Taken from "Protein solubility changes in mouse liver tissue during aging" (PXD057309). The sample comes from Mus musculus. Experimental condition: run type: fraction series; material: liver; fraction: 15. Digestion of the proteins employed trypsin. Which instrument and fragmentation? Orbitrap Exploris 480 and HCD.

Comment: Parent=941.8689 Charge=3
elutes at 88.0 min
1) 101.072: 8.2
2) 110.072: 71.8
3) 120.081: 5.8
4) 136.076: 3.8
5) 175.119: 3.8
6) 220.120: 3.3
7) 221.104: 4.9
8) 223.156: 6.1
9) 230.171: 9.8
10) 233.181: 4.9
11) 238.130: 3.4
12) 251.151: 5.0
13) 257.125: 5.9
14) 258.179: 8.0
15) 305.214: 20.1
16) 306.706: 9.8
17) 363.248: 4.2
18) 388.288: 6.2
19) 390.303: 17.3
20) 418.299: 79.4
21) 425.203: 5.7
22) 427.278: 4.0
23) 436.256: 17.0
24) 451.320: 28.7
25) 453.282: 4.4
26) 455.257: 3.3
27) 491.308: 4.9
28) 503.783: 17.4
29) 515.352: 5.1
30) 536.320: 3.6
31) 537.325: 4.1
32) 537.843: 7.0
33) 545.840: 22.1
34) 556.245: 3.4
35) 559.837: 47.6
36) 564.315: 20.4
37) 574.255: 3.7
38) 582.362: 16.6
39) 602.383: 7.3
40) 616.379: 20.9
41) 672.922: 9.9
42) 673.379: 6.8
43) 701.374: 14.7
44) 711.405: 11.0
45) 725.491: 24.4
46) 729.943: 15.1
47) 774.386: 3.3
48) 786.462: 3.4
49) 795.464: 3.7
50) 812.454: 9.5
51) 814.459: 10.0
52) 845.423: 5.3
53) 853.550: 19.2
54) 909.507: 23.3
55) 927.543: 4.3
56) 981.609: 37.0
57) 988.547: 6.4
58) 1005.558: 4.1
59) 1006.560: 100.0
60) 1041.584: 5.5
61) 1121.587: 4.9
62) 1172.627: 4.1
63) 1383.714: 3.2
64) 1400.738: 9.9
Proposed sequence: [TMTpro]-LPPIQQHILNMLDPPTEMK[TMTpro] - 99%
Elemental formula: C115[13C]14H213N27[15N]4O34S2
Theoretical neutral mass: 2822.5684 Da
Precursor mass error: +5.8 ppm
Matched intensity: 79%
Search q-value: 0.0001
Protein match: X-ray repair cross-complementing protein 5 (Xrcc5, P27641)
Residues: 505-523
Observed mass: 2822.585 Da
Order not fixed by the main ion series: P3-I4
Ions assigned:
ion	m/z
imm(Q)	101.072
imm(H)	110.072
internal-HI-CO	223.156
internal-HI	251.151
internal-QQ	257.125
whole tag	305.214
a1	390.303
b1	418.299
internal-PPTE	425.203
internal-PPIQ	436.256
y1	451.320
y5 2+	455.257
y6 2+	503.783
b2	515.352
internal-PPTEM	556.245
b7 2+	559.837
internal-PPIQQ	564.315
y2	582.362
b8 2+	616.379
b9 2+	672.922
internal-PPIQQH	701.374
y3	711.405
b4	725.491
b10 2+	729.943
b11-H2O 2+	786.462
b11 2+	795.464
y4	812.454
b5	853.550
y5	909.507
b6	981.609
y6-H2O	988.547
y6	1006.560
y7	1121.587